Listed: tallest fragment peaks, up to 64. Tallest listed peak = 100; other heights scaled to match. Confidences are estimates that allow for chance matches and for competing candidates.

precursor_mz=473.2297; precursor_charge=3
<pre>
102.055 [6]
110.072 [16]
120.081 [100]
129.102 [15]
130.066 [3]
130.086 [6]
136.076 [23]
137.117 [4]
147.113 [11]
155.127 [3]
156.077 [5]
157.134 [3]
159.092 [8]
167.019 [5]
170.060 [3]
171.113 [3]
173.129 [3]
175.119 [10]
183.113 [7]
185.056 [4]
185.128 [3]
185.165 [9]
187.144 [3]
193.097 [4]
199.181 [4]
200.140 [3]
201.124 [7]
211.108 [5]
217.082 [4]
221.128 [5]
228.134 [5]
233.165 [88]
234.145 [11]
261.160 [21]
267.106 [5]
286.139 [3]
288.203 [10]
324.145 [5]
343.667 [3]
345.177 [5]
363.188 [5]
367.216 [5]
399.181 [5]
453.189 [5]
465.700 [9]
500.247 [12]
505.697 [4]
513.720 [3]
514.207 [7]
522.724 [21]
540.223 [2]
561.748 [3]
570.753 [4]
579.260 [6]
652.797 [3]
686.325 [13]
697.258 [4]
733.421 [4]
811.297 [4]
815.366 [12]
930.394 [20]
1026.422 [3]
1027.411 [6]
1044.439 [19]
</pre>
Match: IFINN[+0.9840]EWHESK (99%)
Modified residues: deamidation on N5
Calculated mass: 1416.6674 Da
Organism: Homo sapiens
Order not fixed by the main ion series: none
Peak labels: 147.113 [y1]; 234.145 [y2]; 363.188 [y3]; 500.247 [y4]; 686.325 [y5]; 343.667 [y5(2+)]; 815.366 [y6]; 930.394 [y7]; 465.700 [y7(2+)]; 1044.439 [y8]; 522.724 [y8(2+)]; 579.260 [y9(2+)]; 652.797 [y10(2+)]; 261.160 [b2]; 129.102 [y1-H2O]; 130.086 [y1-NH3]; 345.177 [y3-H2O]; 399.181 [y6-H2O(2+)]; 1026.422 [y8-H2O]; 1027.411 [y8-NH3]; 513.720 [y8-H2O(2+)]; 514.207 [y8-NH3(2+)]; 570.753 [y9-NH3(2+)]; 233.165 [a2]; 200.140 [int IN-CO]; 217.082 [int ES]; 228.134 [int IN]; 267.106 [int HE]; 324.145 [int WH]; 453.189 [int EWH]; 540.223 [int WHES]; 102.055 [Imm-E]; 110.072 [Imm-H]; 120.081 [Imm-F]; 159.092 [Imm-W]

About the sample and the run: The analysed material came from Homo sapiens. The sample: material: prostate tissue, FFPE radical prostatectomy; method: Super-SILAC spike-in standard, Q Exactive; extract: whole cell protein extract, FASP digest, SAX fractionation. The enzyme used for digestion was trypsin. These are HCD spectra.